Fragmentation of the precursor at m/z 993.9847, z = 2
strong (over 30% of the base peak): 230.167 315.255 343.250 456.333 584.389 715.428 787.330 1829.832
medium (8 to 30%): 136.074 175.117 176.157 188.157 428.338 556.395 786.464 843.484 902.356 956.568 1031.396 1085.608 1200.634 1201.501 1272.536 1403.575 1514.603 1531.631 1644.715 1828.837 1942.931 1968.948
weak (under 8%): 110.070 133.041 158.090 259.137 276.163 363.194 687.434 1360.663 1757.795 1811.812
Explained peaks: 133.041: imm(C(cam)) | 136.074: imm(Y) | 158.090: y1-17 | 175.117: y1 | 230.167: intact tag | 259.137: y2-17 | 276.163: y2 | 315.255: a1 | 343.250: b1 | 363.194: y3 | 428.338: a2 | 456.333: b2 | 556.395: a3 | 584.389: b3 | 687.434: a4 | 715.428: b4 | 786.464: b5 | 787.330: y6 | 843.484: b6 | 902.356: y7 | 956.568: b7 | 1031.396: y8 | 1085.608: b8 | 1200.634: b9 | 1201.501: y10 | 1272.536: y11 | 1360.663: b10 | 1403.575: y12 | 1514.603: y13-17 | 1531.631: y13 | 1644.715: y14
Proposed sequence: [TMT6plex]-LLQMAGIEDC[Carbamidomethyl]YTSTR, 99%
Precursor error: -10.3 ppm | Matched intensity: 86% | Backbone bonds with an ion: 13 of 14 | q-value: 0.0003 | Protein match: Small ribosomal subunit protein uS5 (NEMVEDRAFT_v1g178799, A7RJJ7) | Measured neutral mass: 1985.955 Da | Order not shown by the fragments: Y11-T12

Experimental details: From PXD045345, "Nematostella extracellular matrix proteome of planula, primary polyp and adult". The sample comes from Nematostella vectensis. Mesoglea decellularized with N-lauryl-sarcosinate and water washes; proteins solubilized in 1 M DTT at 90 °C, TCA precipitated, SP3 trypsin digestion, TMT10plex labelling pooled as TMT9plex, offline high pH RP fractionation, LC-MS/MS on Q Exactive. Digestion: trypsin. Instrument of acquisition: Q Exactive.